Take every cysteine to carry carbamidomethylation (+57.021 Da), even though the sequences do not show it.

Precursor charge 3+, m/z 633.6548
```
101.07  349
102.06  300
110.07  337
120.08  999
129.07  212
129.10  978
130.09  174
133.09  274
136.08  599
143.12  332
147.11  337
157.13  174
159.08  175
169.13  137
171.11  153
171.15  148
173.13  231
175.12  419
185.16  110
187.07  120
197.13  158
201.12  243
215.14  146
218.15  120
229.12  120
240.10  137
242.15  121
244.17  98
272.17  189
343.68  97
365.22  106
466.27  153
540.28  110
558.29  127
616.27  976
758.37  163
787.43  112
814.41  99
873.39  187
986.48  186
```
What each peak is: y1 +K at 147.11; y2 +A at 218.15; y3 +F at 365.22; y4 +T at 466.27; y6 +YE at 758.37; y7 +D at 873.39; y8 +L at 986.48; b5 at 558.29; b8 +QAG at 814.41; y1-H2O at 129.10; y1-NH3 at 130.09; y2-NH3 at 201.12; b2-NH3 at 240.10; b5-H2O at 540.28; a1 at 101.07; internal AG at 129.07; internal LD at 229.12; internal LQ at 242.15; Imm-E at 102.06; Imm-F at 120.08; Imm-Y at 136.08
Leading candidate: QQTSLQAGVLDYETFAK
Chance of being right: 99%
Runners-up: nothing close
Mods: none; Molecular formula: C84H131N21O29; Monoisotopic mass: 1897.9422 Da; Backbone bonds with an ion: 9 of 16; Protein: Nesprin-1 (SYNE1, Q8NF91); Position in protein: 7343-7359; Species: Homo sapiens

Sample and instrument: The sample material stems from Homo sapiens. Recorded for this sample: material: peripheral blood mononuclear cells; treatment: untreated control; extract: nuclear proteins; method: Q Exactive LC-MS/MS. Digestion was done with trypsin. Tandem mass spectra were obtained by HCD.